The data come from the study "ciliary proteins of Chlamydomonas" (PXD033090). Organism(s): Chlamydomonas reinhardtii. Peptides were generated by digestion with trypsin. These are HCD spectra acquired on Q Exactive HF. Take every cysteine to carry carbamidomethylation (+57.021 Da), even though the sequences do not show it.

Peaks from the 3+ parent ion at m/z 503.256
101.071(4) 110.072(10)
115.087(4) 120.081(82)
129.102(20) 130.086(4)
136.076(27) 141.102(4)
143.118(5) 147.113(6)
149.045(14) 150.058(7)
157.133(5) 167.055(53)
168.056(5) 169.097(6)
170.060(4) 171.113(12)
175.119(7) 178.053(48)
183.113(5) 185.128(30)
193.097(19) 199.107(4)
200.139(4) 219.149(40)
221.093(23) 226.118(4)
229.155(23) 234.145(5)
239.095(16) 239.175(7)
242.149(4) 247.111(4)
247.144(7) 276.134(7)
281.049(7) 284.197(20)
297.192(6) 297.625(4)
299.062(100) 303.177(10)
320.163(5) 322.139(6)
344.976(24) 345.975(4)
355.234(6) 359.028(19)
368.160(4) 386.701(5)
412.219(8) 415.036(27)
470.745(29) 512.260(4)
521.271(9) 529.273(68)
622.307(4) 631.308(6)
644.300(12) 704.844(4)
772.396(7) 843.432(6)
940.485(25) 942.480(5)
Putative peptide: VFGYTPAKDPEGAR, 0.99
Modified residues: none; Theoretical neutral mass: 1506.7467 Da; Share of listed intensity explained: 39%; Bond coverage: 10 of 13; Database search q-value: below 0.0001
Matched peaks:
101.071(4)[unknown] 110.072(10)[unknown]
115.087(4)[unknown] 120.081(82)[imm F]
129.102(20)[unknown] 130.086(4)[unknown]
136.076(27)[imm Y] 141.102(4)[unknown]
143.118(5)[unknown] 147.113(6)[unknown]
149.045(14)[unknown] 150.058(7)[unknown]
157.133(5)[unknown] 167.055(53)[unknown]
168.056(5)[unknown] 169.097(6)[unknown]
170.060(4)[unknown] 171.113(12)[unknown]
175.119(7)[y1] 178.053(48)[unknown]
183.113(5)[unknown] 185.128(30)[unknown]
193.097(19)[unknown] 199.107(4)[unknown]
200.139(4)[unknown] 219.149(40)[a2]
221.093(23)[unknown] 226.118(4)[unknown]
229.155(23)[unknown] 234.145(5)[unknown]
239.095(16)[unknown] 239.175(7)[unknown]
242.149(4)[unknown] 247.111(4)[unknown]
247.144(7)[b2] 276.134(7)[unknown]
281.049(7)[unknown] 284.197(20)[unknown]
297.192(6)[int(PAK)] 297.625(4)[unknown]
299.062(100)[unknown] 303.177(10)[y3]
320.163(5)[unknown] 322.139(6)[int(GYT)]
344.976(24)[unknown] 345.975(4)[unknown]
355.234(6)[unknown] 359.028(19)[unknown]
368.160(4)[int(FGY)] 386.701(5)[y7 2+]
412.219(8)[int(PAKD)] 415.036(27)[unknown]
470.745(29)[y9 2+] 512.260(4)[y10-H2O 2+]
521.271(9)[y10 2+] 529.273(68)[y5]
622.307(4)[y12-H2O 2+] 631.308(6)[y12 2+]
644.300(12)[y6] 704.844(4)[y13 2+]
772.396(7)[y7] 843.432(6)[y8]
940.485(25)[y9] 942.480(5)[unknown]